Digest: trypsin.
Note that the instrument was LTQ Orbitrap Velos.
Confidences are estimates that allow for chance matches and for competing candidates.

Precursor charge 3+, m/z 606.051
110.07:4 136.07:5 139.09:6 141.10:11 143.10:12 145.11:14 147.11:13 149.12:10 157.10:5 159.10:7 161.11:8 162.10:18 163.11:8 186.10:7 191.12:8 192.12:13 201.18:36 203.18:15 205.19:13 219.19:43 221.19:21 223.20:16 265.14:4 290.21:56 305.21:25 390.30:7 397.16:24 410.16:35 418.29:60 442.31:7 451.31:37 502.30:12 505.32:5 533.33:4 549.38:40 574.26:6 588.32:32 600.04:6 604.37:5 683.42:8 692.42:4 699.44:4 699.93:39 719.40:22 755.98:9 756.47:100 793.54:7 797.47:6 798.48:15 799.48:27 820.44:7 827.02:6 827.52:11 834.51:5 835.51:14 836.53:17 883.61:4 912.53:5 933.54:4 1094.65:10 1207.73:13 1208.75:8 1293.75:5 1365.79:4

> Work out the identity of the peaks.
{"y1": 451.31, "y2": 883.61, "y2++": 442.31, "y4++": 549.38, "y6++": 699.93, "b1": 418.29, "b2": 604.37, "b3": 719.40, "b4": 820.44, "b5": 933.54, "b6++": 683.42, "a1": 390.30, "p-H2O+++": 600.04, "tag ion": 305.21}

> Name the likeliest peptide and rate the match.
1) [+304.2054]-IWDTIK[+304.2054]K[+304.2054] 0.99